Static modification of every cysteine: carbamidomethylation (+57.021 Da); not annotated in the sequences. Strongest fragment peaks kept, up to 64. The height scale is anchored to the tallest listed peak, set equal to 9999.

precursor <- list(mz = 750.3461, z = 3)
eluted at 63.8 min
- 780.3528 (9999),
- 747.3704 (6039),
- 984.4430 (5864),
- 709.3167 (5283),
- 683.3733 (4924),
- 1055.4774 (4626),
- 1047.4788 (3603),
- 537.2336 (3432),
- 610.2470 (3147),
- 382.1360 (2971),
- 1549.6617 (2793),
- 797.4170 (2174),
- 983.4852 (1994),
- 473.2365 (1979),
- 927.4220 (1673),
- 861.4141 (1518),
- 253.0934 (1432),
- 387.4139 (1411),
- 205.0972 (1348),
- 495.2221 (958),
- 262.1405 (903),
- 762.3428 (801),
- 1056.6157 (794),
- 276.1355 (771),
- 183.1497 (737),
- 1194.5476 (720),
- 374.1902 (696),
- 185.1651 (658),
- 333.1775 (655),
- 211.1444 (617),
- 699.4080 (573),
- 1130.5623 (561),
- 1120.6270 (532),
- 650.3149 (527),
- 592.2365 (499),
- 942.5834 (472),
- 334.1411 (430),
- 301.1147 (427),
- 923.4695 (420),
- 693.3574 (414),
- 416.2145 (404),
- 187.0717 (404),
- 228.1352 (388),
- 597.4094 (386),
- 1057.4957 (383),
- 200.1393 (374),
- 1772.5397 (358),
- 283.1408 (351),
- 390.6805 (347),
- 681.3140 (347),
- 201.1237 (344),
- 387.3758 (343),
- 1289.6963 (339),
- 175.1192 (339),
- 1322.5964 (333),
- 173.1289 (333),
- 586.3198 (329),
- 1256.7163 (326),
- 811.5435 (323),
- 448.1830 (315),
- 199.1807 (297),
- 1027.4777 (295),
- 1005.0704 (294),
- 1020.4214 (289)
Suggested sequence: DHEIDVAFGAFGENPIGM(+15.99)ADK, probability 99%
PTMs: oxidation on M18
Calculated monoisotopic mass: 2248.0106 Da
Precursor mass error: +2.6 ppm
Cleavages seen: 16 of 20
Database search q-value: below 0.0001
Source protein: L-ascorbate 6-phosphate lactonase (ulaG, A0A0B7GSZ2)
Residues: 252-272
Ions assigned: {"b7": 780.35, "y7": 747.37, "b9": 984.44, "b6": 709.32, "y7-CH4SO": 683.37, "b10": 1055.48, "y10": 1047.48, "y5": 537.23, "b5": 610.25, "b3": 382.14, "y8-CH4SO": 797.42, "y10-CH4SO": 983.49, "y5-CH4SO": 473.24, "b8": 927.42, "y8": 861.41, "b2": 253.09, "int(FG)": 205.10, "b4": 495.22, "y2": 262.14, "b7-H2O": 762.34, "int(AFG)": 276.14, "int(PI-CO)": 183.15, "y11": 1194.55, "y7(2+)": 374.19, "y3": 333.18, "int(PI)": 211.14, "y6": 650.31, "b5-H2O": 592.24, "int(FGE)": 334.14, "int(GEN)": 301.11, "y4-CH4SO": 416.21, "int(GE)": 187.07, "b7(2+)": 390.68, "y13": 1322.60, "y6-CH4SO": 586.32, "int(FGEN)": 448.18}

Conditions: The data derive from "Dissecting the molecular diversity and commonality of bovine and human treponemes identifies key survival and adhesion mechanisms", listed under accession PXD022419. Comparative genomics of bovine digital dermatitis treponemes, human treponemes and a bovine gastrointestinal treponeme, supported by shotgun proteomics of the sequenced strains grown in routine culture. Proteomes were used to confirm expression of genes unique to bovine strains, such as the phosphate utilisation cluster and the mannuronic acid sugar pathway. Protease for the digest: trypsin. Acquisition was done on Q Exactive.